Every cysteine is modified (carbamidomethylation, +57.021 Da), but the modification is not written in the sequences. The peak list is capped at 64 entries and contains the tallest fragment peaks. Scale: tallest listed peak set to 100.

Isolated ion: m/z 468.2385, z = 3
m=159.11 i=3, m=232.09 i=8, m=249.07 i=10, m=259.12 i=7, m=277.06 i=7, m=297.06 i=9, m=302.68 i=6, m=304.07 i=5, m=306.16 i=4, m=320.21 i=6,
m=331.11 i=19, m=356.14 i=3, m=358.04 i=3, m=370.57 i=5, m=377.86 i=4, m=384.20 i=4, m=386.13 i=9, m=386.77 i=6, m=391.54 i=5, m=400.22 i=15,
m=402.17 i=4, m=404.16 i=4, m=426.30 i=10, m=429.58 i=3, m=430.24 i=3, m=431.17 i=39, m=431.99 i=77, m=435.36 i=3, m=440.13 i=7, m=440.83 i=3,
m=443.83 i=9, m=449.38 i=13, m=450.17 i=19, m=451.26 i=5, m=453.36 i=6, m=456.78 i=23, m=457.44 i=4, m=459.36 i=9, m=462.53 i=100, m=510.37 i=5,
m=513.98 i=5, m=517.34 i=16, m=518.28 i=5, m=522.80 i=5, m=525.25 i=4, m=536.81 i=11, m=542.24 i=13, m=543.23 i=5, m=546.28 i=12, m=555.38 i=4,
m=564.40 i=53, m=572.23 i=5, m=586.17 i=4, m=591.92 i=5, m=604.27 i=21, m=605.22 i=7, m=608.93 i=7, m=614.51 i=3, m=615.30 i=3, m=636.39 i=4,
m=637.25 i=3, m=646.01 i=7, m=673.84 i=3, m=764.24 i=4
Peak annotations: [(232.09, "y_2"), (331.11, "y_3"), (517.34, "y_4"), (604.27, "y_5"), (302.68, "y_5^2"), (764.24, "y_6"), (431.17, "y_7^2"), (542.24, "b_4"), (320.21, "b_5^2"), (400.22, "b_6^2"), (443.83, "b_7^2"), (536.81, "b_8^2"), (297.06, "b_2-H2O"), (525.25, "b_4-NH3"), (462.53, "p-H2O^3"), (518.28, "y_4 iso1"), (543.23, "b_4 iso1"), (605.22, "y_5 iso1")]
Proposed peptide: WKNIPCSWVGR (prob. 99%)
Elemental formula: C64H95N19O15S | Matched intensity: 43% | Neutral mass: 1401.694 Da

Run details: Acquisition details: instrument Orbitrap Fusion ETD, fragmentation CID. The fragment scans are low resolution (about ±0.5 m/z). Material: synthetic peptides.